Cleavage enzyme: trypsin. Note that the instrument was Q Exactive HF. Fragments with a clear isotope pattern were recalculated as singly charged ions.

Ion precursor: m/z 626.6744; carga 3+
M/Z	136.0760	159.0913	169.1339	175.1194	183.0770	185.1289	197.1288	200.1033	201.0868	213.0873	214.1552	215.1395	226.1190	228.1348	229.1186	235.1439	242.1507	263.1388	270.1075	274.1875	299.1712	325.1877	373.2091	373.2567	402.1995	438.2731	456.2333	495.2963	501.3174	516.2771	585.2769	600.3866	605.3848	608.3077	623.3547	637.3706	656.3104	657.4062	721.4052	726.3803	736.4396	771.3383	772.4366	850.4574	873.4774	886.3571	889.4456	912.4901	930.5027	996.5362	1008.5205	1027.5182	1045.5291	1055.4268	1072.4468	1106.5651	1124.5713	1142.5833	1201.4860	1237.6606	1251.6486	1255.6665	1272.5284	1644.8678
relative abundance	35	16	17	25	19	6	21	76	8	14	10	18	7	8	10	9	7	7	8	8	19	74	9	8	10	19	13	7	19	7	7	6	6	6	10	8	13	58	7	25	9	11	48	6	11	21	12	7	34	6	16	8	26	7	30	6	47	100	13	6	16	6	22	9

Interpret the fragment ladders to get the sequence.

In neutral form, the 3+ precursor at m/z 626.6744 has a mass of 1877.001 Da.

y series, C-terminal end first, starting from the mass of water plus a proton (19.018):
y1 175.1194: +156.1016 = R
y2 274.1875: +99.0681 = V
y3 373.2567: +99.0692 = V
y4 501.3174: +128.0607 = Q
y5 600.3866: +99.0692 = V
y6 657.4062: +57.0196 = G
y7 772.4366: +115.0304 = maybe D
y8 873.4774: +101.0408 = T
y9 930.5027: +57.0253 = G
y10 1045.5291: +115.0264 = D
y11 1142.5833: +97.0542 = P
y12 1255.6665: +113.0832 = L/I
How far from the last y ion to MH+? 622.34 = an unassigned stretch

Beginning at a proton (1.007), read the b ions from the N-terminus:
b2 200.1033: +199.0960 = a gap that could be A + Q
b3 299.1712: +99.0679 = V
b5 495.2963: +196.1251 = a gap that could be P + V
b6 623.3547: +128.0584 = Q
b7 736.4396: +113.0849 = L/I

Putting the steps together: [199.0960]V[196.1251]QLPDGT[115.0304]GVQVVR. This is not a full sequence. Leu and Ile weigh the same, so both are written L.

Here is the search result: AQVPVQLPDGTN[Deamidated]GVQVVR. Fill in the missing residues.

199.0960 Da is AQ, whose residues add up to 199.096.
196.1251 Da is PV, whose residues add up to 196.121.
115.0304 Da is N[Deamidated], whose residues add up to 115.027.
Calculated mass 1877.001 Da; observed 1877.001 Da.

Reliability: high, 99%
Assignments: [(169.1339, "internal VP-CO"), (175.1194, "y1"), (183.0770, "b2-NH3"), (197.1288, "internal VP"), (200.1033, "b2"), (213.0873, "internal PD"), (214.1552, "internal QL-CO"), (228.1348, "internal QV"), (242.1507, "internal QL"), (270.1075, "internal PDG"), (274.1875, "y2"), (299.1712, "b3"), (325.1877, "internal QVP"), (373.2567, "y3"), (438.2731, "internal PVQL"), (495.2963, "b5"), (501.3174, "y4"), (600.3866, "y5"), (623.3547, "b6"), (657.4062, "y6"), (736.4396, "b7"), (772.4366, "y7"), (873.4774, "y8"), (912.4901, "y9-H2O"), (930.5027, "y9"), (1027.5182, "y10-H2O"), (1045.5291, "y10"), (1124.5713, "y11-H2O"), (1142.5833, "y11"), (1237.6606, "y12-H2O"), (1255.6665, "y12")]